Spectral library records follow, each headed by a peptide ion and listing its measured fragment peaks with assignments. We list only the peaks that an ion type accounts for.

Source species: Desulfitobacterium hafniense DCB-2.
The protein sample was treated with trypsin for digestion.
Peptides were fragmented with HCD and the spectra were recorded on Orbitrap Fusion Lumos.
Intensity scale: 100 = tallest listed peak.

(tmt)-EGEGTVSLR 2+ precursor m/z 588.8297
102.056	11	E immonium
158.094	20	y1-NH3
175.120	77	y1
230.172	100	intact tag
271.179	9	y2-NH3
331.221	19	a1
358.212	8	y3-NH3
359.216	17	b1
517.287	21	a3
545.281	11	b3
602.303	14	b4
632.379	12	y6
675.357	9	a5
685.342	12	b5-H2O
703.351	38	b5
774.424	8	a6
802.421	19	b6
818.444	23	y8
871.445	12	b7-H2O
889.451	20	b7
Confidence: high, 99%

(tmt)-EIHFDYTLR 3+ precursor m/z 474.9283
110.072	89	H immonium
120.082	47	F immonium
136.077	11	Y immonium
158.094	8	y1-NH3
175.121	29	y1
187.146	8	int. TL-CO
215.141	5	int. TL
230.172	17	intact tag
235.110	3	int. FD-CO
251.105	7	int. DY-CO
263.105	6	int. FD
265.121	3	int. YT
271.179	11	y2-NH3
279.100	4	int. DY
288.206	6	y2
305.185	16	b3 2+
331.221	21	a1
359.216	100	b1
362.138	6	int. DYT-H2O
372.228	5	y3-NH3
380.149	5	int. DYT
389.254	10	y3
436.234	21	b5 2+
444.307	34	a2
472.302	97	b2
534.308	3	y4-H2O
535.292	3	y4-NH3
552.319	51	y4
581.367	11	a3
609.362	22	b3
650.321	3	y5-NH3
667.347	41	y5
814.416	34	y6
951.476	4	y7
Confidence: high, 99%

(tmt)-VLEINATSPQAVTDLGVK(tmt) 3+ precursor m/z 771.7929
230.172	100	intact tag
376.279	99	y1
532.370	41	y3
571.370	48	b3
645.455	20	y4
684.455	24	b4
798.499	31	b5
861.531	26	y6
869.536	20	b6
970.584	23	b7
1057.616	25	b8
Confidence: high, 99%

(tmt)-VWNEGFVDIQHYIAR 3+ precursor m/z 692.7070
110.072	37	H immonium
120.082	100	F immonium
175.121	29	y1
229.131	8	y2-NH3
230.172	31	intact tag
246.158	16	y2
273.137	11	int. WN-CO
301.132	16	int. WN
301.246	18	a1
329.242	48	b1
330.188	8	y5 2+
359.243	17	y3
515.323	21	b2
522.309	51	y4
629.367	41	b3
659.368	48	y5
730.416	15	a4
758.411	31	b4
770.401	15	y6-NH3
787.428	37	y6
798.409	8	b5-NH3
815.433	95	b5
900.512	22	y7
934.507	28	a6
962.502	42	b6
1015.540	53	y8
1061.571	10	b7
1114.609	19	y9
1176.599	47	b8
Confidence: high, 99%

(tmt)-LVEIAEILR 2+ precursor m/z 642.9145
102.056	6	E immonium
158.094	13	y1-NH3
175.120	69	y1
201.089	9	int. AE
229.120	10	int. VE
230.172	71	intact tag
271.179	19	y2-NH3
288.205	7	y2
314.174	15	int. EIA
315.262	26	a1
342.205	8	int. VEI
343.257	39	b1
384.264	5	y3-NH3
401.290	29	y3
413.243	7	int. VEIA
414.331	5	a2
442.327	22	b2
443.217	5	int. EIAE
543.375	7	a3
571.370	60	b3
601.372	11	y5
656.460	7	a4
684.455	43	b4
714.456	28	y6
755.492	51	b5
843.499	24	y7
856.541	12	a6
884.536	100	b6
942.568	52	y8
997.620	21	b7
Confidence: high, 99%

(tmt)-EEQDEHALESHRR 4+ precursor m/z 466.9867
102.056	16	E immonium
110.072	100	H immonium
175.120	68	y1
230.172	35	intact tag
278.161	20	y4 2+
331.221	16	y2
359.216	21	b1
434.745	28	y7 2+
488.258	23	b2
616.318	11	b3
731.348	35	b4
860.391	15	b5
Confidence: high, 99%